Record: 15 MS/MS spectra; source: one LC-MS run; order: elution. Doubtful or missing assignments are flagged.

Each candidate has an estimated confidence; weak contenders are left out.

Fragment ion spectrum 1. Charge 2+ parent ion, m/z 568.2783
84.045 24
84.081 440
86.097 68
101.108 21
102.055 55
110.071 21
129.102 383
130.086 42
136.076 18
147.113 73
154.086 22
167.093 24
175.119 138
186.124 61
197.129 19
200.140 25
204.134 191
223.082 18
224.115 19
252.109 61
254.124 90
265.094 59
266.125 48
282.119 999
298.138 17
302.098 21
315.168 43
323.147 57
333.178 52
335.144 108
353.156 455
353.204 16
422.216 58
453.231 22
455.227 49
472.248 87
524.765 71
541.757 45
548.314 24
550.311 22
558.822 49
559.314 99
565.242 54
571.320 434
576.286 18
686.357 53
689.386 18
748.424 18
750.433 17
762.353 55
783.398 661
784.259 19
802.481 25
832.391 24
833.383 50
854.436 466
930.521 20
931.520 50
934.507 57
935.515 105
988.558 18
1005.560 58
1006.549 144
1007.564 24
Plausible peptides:
1. SH[+57.0215]APDVPAER (confidence 75%)
Peaks accounted for: {"282.119": "b2", "783.398": "y7", "854.436": "y8", "353.156": "b3", "571.320": "y5", "175.119": "y1", "335.144": "b3-H2O", "254.124": "a2", "472.248": "y4", "524.765": "y9^2", "102.055": "imm. E", "565.242": "b5", "455.227": "y4-NH3", "266.125": "internal H[+57.0215]A", "832.391": "b8", "84.045": "imm. E-H2O", "110.071": "imm. H", "197.129": "internal VP", "298.138": "internal PAE"}

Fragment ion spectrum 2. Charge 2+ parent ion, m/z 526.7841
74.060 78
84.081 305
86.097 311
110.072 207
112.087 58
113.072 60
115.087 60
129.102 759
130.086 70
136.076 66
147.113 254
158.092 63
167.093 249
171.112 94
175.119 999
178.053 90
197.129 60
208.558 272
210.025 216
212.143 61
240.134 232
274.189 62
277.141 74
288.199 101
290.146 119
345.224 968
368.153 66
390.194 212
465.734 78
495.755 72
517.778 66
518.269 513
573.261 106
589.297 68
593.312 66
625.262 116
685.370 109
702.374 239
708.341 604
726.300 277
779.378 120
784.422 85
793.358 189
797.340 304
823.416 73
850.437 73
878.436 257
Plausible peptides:
1. H[+57.0215]RIEDAVR (confidence 40%)
2. [+57.0215]-HRIEDAVR (confidence 35%)
The doubt is over which residue is modified.
Peaks accounted for, taking the likeliest candidate: {"175.119": "y1", "345.224": "y3", "708.341": "b5", "518.269": "precursor-NH3^2", "86.097": "imm. L/I", "878.436": "b7", "167.093": "a1", "702.374": "y6", "390.194": "b6^2", "110.072": "imm. H", "779.378": "b6", "171.112": "internal AV", "589.297": "y5", "517.778": "precursor-H2O^2", "593.312": "b4", "158.092": "y1-NH3", "274.189": "y2", "112.087": "imm. R-NH3"}

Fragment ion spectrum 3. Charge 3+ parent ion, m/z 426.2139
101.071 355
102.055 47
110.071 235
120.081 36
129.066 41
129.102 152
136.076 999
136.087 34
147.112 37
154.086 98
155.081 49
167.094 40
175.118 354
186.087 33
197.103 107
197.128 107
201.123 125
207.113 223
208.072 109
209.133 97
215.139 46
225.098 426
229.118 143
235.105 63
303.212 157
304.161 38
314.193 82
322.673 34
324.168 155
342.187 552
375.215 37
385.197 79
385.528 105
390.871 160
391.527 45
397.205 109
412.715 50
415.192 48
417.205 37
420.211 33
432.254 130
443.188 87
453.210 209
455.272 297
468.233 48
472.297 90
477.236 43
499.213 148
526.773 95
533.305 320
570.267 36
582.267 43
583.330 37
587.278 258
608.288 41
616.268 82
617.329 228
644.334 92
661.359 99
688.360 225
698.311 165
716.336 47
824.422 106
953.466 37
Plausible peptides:
1. SHVEYQTEKR (confidence 99%)
Chemical formula: C54H85N17O19 | Backbone bonds with an ion: 9 of 9 | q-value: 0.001 | Source protein: Elongation factor Tu (tuf, A0A9R0NR97) | Species: Amycolatopsis mediterranei
Peaks accounted for: {"136.076": "imm. Y", "225.098": "b2", "101.071": "imm. Q", "175.118": "y1", "533.305": "y4", "110.071": "imm. H", "453.210": "b4", "303.212": "y2", "324.168": "b3", "229.118": "internal VE", "432.254": "y3", "201.123": "internal VE-CO", "397.205": "y9^3", "197.103": "a2", "824.422": "y6", "661.359": "y5", "526.773": "y8^2", "644.334": "y5-NH3", "616.268": "b5", "412.715": "y6^2", "468.233": "y7-H2O^2", "102.055": "imm. E", "477.236": "y7^2", "953.466": "y7", "322.673": "y5-NH3^2", "420.211": "precursor-H2O^3"}

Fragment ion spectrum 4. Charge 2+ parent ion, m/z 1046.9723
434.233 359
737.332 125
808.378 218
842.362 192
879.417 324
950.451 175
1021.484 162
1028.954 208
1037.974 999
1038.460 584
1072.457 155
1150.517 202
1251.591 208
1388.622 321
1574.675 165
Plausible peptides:
1. GTASTTGEHTEAAAATSDSTAR (confidence 90%)
Chemical formula: C81H133N27O38 | Backbone bonds with an ion: 10 of 21 | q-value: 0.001 | Source protein: YncI copper-binding domain-containing protein (RAM_00475, A0A9R0NQ68) | Species: Amycolatopsis mediterranei
Peaks accounted for: {"1037.974": "precursor-H2O^2", "1038.460": "precursor-NH3^2", "434.233": "y4", "879.417": "y9", "1388.622": "y14", "808.378": "y8", "1251.591": "y13", "1150.517": "y12", "842.362": "b9", "950.451": "y10", "1574.675": "y16", "1021.484": "y11", "1072.457": "b11", "737.332": "y7"}

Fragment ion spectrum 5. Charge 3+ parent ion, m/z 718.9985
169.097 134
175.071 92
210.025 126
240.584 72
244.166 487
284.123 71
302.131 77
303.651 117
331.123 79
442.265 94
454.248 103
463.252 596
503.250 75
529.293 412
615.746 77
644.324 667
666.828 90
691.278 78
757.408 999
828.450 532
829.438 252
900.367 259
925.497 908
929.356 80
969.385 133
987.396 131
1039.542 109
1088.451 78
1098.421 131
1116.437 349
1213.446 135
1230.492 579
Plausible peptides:
1. DSVTSHGSESENPAIDSPTPK (confidence 99%)
Chemical formula: C88H139N25O38 | Backbone bonds with an ion: 11 of 20 | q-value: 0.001 | Source protein: Catalase-peroxidase (katG, A0A9R0NXZ1) | Species: Amycolatopsis mediterranei
Peaks accounted for: {"757.408": "y7", "925.497": "y9", "644.324": "y6", "463.252": "y9^2", "1230.492": "b12", "828.450": "y8", "244.166": "y2", "529.293": "y5", "1116.437": "b11", "900.367": "b9", "1213.446": "b12-NH3", "169.097": "internal PA", "969.385": "b10-H2O", "987.396": "b10", "1098.421": "b11-H2O", "1039.542": "y10", "454.248": "y9-H2O^2", "442.265": "y4", "175.071": "a2", "331.123": "internal SEN", "691.278": "b14-NH3^2", "1088.451": "a11", "615.746": "b12^2", "302.131": "b3", "284.123": "b3-H2O"}

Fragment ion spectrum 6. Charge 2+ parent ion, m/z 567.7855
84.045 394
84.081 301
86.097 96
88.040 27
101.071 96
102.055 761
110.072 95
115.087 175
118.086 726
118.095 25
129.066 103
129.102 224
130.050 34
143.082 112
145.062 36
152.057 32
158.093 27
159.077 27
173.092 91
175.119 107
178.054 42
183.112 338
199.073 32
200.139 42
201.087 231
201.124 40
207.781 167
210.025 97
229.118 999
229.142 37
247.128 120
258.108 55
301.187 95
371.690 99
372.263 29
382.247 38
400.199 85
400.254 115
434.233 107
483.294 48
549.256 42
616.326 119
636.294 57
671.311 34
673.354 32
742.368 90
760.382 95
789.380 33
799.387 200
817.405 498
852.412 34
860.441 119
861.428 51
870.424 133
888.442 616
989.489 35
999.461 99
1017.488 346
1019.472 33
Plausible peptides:
1. KATVTDGSGAEV (confidence 99%)
Chemical formula: C46H79N13O20 | Backbone bonds with an ion: 9 of 11 | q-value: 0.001 | Source protein: Trigger factor (tig, A0A9R0UC52) | Species: Amycolatopsis mediterranei
Peaks accounted for: {"229.118": "y2-H2O", "102.055": "imm. E", "118.086": "y1", "888.442": "b10", "817.405": "b9", "84.045": "imm. E-H2O", "1017.488": "b11", "183.112": "b2-NH3", "84.081": "imm. K-NH3", "201.087": "internal AE", "799.387": "b9-H2O", "870.424": "b10-H2O", "247.128": "y2", "860.441": "a10", "616.326": "b6", "400.254": "b4", "129.066": "internal GA", "371.690": "b8-H2O^2", "999.461": "b11-H2O", "101.071": "internal GA-CO", "760.382": "b8", "301.187": "b3", "173.092": "internal AT", "742.368": "b8-H2O", "400.199": "b9-H2O^2", "258.108": "internal GAE", "483.294": "b5-H2O", "200.139": "b2", "201.124": "internal TV", "382.247": "b4-H2O", "145.062": "internal GS", "989.489": "a11", "673.354": "b7", "372.263": "a4", "88.040": "imm. D"}

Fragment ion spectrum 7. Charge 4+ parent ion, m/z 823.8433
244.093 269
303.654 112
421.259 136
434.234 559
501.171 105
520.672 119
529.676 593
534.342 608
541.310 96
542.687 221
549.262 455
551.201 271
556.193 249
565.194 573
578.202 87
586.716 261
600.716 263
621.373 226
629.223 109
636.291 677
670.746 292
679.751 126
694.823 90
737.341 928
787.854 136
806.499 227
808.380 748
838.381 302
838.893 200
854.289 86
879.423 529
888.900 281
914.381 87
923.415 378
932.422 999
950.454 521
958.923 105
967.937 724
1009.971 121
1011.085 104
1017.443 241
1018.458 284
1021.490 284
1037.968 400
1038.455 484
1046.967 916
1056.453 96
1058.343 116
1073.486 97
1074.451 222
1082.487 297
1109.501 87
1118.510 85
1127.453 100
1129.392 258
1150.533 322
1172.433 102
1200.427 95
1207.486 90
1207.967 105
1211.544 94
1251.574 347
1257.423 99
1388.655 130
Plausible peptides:
1. AGDGDDDHAGM[+15.9949]AAGTASTTGEHTEAAAATSDSTAR (confidence 99%)
Chemical formula: C126H198N42O60S | Backbone bonds with an ion: 23 of 34 | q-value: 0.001 | Source protein: YncI copper-binding domain-containing protein (RAM_00475, A0A9R0NQ68) | Species: Amycolatopsis mediterranei
Peaks accounted for: {"932.422": "y19^2", "737.341": "y7", "1046.967": "y22^2", "808.380": "y8", "967.937": "y20^2", "636.291": "y6", "529.676": "b11^2", "565.194": "b12^2", "434.234": "y4", "879.423": "y9", "950.454": "y10", "1038.455": "y22-NH3^2", "549.262": "y5", "1037.968": "y22-H2O^2", "923.415": "y19-H2O^2", "1251.574": "y13", "1150.533": "y12", "838.381": "y17^2", "1082.487": "y23^2", "670.746": "b15-H2O^2", "1021.490": "y11", "1018.458": "y21^2", "888.900": "y18^2", "244.093": "b3", "600.716": "b13^2", "1129.392": "b12", "556.193": "b12-H2O^2", "1074.451": "y34^3", "787.854": "y16^2", "1388.655": "y14", "679.751": "b15^2", "520.672": "b11-H2O^2", "1058.343": "b11", "629.223": "b14^2", "958.923": "y20-H2O^2", "1172.433": "a13", "1127.453": "b24-H2O^2", "1257.423": "b14", "1073.486": "y23-H2O^2", "1200.427": "b13", "1211.544": "y26-NH3^2", "694.823": "y14^2", "1207.486": "b26^2", "1109.501": "y24-NH3^2", "854.289": "b9"}

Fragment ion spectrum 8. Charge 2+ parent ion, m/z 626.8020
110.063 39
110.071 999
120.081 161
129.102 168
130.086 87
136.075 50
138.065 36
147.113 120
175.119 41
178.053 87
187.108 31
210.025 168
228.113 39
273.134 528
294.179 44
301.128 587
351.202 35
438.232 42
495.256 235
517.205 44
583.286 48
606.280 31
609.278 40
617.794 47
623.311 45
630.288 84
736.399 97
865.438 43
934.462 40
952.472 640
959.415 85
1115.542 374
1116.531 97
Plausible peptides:
1. HYSEIQGSGFK (confidence 99%)
Chemical formula: C56H81N15O18 | Backbone bonds with an ion: 10 of 10 | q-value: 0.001 | Source protein: Cold shock protein CspA (RAM_23000, A0A9R0U9V4) | Species: Amycolatopsis mediterranei
Peaks accounted for: {"110.071": "imm. H", "952.472": "y9", "301.128": "b2", "273.134": "a2", "1115.542": "y10", "495.256": "y5", "129.102": "y1-H2O", "120.081": "imm. F", "147.113": "y1", "736.399": "y7", "130.086": "y1-NH3", "959.415": "b9", "630.288": "b5", "136.075": "imm. Y", "617.794": "precursor-H2O^2", "623.311": "y6", "294.179": "y2", "517.205": "b4", "865.438": "y8", "438.232": "y4", "934.462": "y9-H2O", "351.202": "y3", "606.280": "y6-NH3"}

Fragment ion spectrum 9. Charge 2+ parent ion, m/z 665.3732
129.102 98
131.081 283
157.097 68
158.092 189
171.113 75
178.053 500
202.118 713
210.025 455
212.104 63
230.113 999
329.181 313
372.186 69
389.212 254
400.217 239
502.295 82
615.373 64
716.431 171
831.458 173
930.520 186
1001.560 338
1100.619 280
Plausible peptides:
1. [+57.0215]-TAVAVDTIINQK (confidence 70%)
Peaks accounted for: {"230.113": "b2", "202.118": "a2", "1001.560": "y9", "329.181": "b3", "131.081": "a1", "1100.619": "y10", "389.212": "y3", "400.217": "b4", "930.520": "y8", "831.458": "y7", "716.431": "y6", "129.102": "y1-H2O", "502.295": "y4", "171.113": "internal AV", "372.186": "y3-NH3", "615.373": "y5", "212.104": "b2-H2O"}

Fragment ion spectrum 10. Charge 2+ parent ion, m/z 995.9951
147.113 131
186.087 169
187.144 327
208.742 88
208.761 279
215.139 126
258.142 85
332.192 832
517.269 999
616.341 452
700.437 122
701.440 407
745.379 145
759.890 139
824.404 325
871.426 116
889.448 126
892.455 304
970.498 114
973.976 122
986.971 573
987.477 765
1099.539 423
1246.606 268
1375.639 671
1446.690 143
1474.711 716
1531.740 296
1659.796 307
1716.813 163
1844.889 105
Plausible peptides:
1. SLEENARVEFE[+57.0215]IGQGQK (confidence 10%)
2. SLEENARVE[+57.0215]FEIGQGQK (confidence 5%)
3. SLE[+57.0215]ENARVEFEIGQGQK (confidence 5%)
4. SLEE[+57.0215]NARVEFEIGQGQK (confidence 5%)
The doubt is over which residue is modified.
Peaks accounted for, taking the likeliest candidate: {"517.269": "y5", "332.192": "y3", "987.477": "precursor-NH3^2", "1474.711": "b12", "1659.796": "b14", "1531.740": "b13", "186.087": "internal NA", "1716.813": "b15", "147.113": "y1", "1844.889": "b16", "258.142": "y2-NH3"}

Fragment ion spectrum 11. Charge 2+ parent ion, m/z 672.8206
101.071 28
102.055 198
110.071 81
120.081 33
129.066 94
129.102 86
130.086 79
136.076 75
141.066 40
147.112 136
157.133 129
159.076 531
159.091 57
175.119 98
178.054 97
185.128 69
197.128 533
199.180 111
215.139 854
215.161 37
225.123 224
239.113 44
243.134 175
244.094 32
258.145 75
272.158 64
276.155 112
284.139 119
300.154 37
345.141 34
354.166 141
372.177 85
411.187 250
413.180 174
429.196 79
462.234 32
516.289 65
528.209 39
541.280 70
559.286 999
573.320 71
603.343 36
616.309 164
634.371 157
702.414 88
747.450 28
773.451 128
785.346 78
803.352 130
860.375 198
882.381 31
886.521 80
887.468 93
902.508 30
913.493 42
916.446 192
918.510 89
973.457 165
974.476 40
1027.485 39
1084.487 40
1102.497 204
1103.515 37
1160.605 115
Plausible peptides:
1. EIE[+57.0215]LEDPWEK (confidence 65%)
Peaks accounted for: {"559.286": "y4", "215.139": "a2", "411.187": "b3-H2O", "225.123": "b2-H2O", "1102.497": "y8", "102.055": "a1", "916.446": "y7", "243.134": "b2", "413.180": "internal PWE", "147.112": "y1", "803.352": "y6", "284.139": "internal PW", "276.155": "y2", "129.102": "y1-H2O", "130.086": "y1-NH3", "429.196": "b3", "785.346": "y6-H2O", "258.145": "y2-H2O", "541.280": "y4-H2O", "272.158": "internal IE[+57.0215]-CO", "159.091": "imm. W", "1084.487": "y8-H2O", "528.209": "internal EDPW", "300.154": "internal IE[+57.0215]", "462.234": "y3"}

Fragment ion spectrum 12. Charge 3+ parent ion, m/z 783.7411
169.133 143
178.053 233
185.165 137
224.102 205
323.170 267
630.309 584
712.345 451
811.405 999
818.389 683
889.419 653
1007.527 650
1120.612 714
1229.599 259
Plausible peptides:
1. DLFAAHGVPVLPGSVASTPEE[+57.0215]AK (confidence 20%)
2. DLFAAHGVPVLPGSVASTPE[+57.0215]EAK (confidence 20%)
The doubt is over which residue is modified.
Peaks accounted for, taking the likeliest candidate: {"811.405": "b8", "1120.612": "b11", "818.389": "y7", "889.419": "y8", "1007.527": "b10", "630.309": "y5", "712.345": "b7", "1229.599": "y12"}

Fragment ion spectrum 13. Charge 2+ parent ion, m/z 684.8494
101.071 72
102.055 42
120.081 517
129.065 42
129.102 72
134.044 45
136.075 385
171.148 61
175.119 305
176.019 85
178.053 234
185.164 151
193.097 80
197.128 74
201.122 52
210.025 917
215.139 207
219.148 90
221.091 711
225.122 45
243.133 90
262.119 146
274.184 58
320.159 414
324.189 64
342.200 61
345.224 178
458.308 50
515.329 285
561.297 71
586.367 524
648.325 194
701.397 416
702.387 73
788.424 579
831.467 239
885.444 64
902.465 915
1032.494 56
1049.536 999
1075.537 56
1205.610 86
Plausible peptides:
1. YGVFNSDAGLAVR (confidence 99%)
Chemical formula: C61H93N17O19 | Backbone bonds with an ion: 11 of 12 | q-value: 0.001 | Source protein: Alkyl hydroperoxide reductase E (RAM_10750, A0A9R0NU11) | Species: Amycolatopsis mediterranei
Peaks accounted for: {"1049.536": "y10", "902.465": "y9", "221.091": "b2", "788.424": "y8", "586.367": "y6", "120.081": "imm. F", "701.397": "y7", "320.159": "b3", "136.075": "imm. Y", "175.119": "y1", "515.329": "y5", "345.224": "y3", "262.119": "internal FN", "193.097": "a2", "101.071": "internal AG-CO", "885.444": "y9-NH3", "274.184": "y2", "458.308": "y4", "129.065": "internal AG"}

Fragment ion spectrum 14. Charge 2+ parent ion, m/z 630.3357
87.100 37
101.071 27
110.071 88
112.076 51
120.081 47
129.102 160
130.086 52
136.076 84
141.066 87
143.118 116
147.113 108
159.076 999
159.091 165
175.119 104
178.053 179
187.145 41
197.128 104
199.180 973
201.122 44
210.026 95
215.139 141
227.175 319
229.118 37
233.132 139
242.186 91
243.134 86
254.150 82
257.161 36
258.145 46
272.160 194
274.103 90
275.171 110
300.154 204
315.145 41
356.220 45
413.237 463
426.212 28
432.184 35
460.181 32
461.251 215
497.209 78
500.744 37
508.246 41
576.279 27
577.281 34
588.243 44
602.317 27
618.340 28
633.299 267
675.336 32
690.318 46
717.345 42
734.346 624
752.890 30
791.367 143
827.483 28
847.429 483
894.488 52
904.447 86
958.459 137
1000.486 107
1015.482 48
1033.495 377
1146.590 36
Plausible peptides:
1. LLE[+57.0215]ITGDWQK (confidence 75%)
Peaks accounted for: {"159.076": "internal TG", "199.180": "a2", "734.346": "y6", "847.429": "y7", "413.237": "b3", "1033.495": "y8", "227.175": "b2", "633.299": "y5", "461.251": "y3", "300.154": "internal LE[+57.0215]", "272.160": "internal ITG", "159.091": "imm. W", "129.102": "y1-H2O", "215.139": "internal IT", "275.171": "y2", "147.113": "y1", "197.128": "internal IT-H2O", "274.103": "internal TGD", "141.066": "internal TG-H2O", "254.150": "internal ITG-H2O", "130.086": "y1-NH3", "1015.482": "y8-H2O", "258.145": "y2-NH3", "187.145": "internal IT-CO", "508.246": "y8-H2O^2", "315.145": "internal WQ", "257.161": "y2-H2O", "460.181": "internal TGDW", "101.071": "imm. Q", "576.279": "y4"}

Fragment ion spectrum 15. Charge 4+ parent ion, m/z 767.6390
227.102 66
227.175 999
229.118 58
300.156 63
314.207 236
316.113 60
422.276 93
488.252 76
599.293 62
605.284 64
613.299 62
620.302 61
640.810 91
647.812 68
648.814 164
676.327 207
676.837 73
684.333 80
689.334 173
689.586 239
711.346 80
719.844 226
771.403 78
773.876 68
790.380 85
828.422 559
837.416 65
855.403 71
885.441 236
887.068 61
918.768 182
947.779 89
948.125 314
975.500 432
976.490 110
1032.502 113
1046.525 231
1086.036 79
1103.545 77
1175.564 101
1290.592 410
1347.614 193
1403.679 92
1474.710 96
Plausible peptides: none found

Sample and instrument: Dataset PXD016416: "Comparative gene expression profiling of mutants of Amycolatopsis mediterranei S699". The specimen is from Amycolatopsis mediterranei S699. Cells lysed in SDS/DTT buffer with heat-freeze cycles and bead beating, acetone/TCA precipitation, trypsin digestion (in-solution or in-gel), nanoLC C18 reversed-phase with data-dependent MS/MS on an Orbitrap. Sample details: material: cells. Cleaved with trypsin. Instrument: Q Exactive.